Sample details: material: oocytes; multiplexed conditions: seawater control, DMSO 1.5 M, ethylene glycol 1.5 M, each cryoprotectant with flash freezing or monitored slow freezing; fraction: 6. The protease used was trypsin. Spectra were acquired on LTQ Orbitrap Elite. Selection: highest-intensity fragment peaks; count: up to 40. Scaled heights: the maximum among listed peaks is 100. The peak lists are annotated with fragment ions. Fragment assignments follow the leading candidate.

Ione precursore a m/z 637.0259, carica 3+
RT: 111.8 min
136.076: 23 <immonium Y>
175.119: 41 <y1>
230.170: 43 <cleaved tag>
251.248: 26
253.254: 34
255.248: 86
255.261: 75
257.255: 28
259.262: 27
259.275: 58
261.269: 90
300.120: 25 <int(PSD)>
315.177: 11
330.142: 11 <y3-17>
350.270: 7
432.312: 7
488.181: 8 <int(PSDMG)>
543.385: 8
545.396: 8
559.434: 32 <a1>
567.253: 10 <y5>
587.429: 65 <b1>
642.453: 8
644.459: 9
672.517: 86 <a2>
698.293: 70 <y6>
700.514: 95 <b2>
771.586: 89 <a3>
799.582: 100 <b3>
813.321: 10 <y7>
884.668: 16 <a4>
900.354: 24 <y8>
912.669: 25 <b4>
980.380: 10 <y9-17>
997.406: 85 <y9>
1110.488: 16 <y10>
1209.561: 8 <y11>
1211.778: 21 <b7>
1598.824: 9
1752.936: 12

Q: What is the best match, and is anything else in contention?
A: [TMT6plex]-K[TMT6plex]LVIPSDMGYGDR, near certain

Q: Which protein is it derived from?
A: peptidylprolyl isomerase (AM593_10491, A0A3R5TR15), residues 111 to 123; number of other genes with the same peptide: 1.

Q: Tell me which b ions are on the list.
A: b1, b2, b3, b4 and b7.